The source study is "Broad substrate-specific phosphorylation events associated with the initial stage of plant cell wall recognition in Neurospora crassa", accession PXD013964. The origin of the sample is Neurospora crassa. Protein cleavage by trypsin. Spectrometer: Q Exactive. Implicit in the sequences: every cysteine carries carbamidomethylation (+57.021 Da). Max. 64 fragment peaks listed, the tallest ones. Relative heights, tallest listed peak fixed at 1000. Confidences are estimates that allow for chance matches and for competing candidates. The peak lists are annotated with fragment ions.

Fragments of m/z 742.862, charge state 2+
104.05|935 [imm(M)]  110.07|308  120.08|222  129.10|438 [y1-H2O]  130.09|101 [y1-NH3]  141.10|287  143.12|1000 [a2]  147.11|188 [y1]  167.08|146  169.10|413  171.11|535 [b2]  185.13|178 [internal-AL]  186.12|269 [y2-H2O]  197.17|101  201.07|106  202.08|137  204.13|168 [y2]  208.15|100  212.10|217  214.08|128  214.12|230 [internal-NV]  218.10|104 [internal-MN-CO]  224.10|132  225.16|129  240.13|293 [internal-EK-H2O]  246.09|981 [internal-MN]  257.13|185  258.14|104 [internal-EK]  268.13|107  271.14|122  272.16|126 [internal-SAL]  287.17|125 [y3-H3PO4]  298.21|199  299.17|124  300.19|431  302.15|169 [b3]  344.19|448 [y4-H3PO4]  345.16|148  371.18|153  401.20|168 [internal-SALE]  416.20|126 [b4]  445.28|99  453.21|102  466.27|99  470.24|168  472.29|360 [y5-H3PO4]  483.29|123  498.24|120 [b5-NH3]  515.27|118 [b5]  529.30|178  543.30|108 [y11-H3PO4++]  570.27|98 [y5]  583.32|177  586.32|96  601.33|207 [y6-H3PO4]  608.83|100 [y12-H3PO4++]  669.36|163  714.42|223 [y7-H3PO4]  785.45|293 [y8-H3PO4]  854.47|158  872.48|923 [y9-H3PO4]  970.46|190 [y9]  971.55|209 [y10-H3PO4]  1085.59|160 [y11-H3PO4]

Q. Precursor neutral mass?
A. Computed: 1483.709 Da. Method: (m/z − 1.00728) × 2.

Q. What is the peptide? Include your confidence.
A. GIMNVSALEKGT(ph)GK (99%)

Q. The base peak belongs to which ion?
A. It is a2 at m/z 143.12: the first 2 residues (GI), charge 1+, minus CO.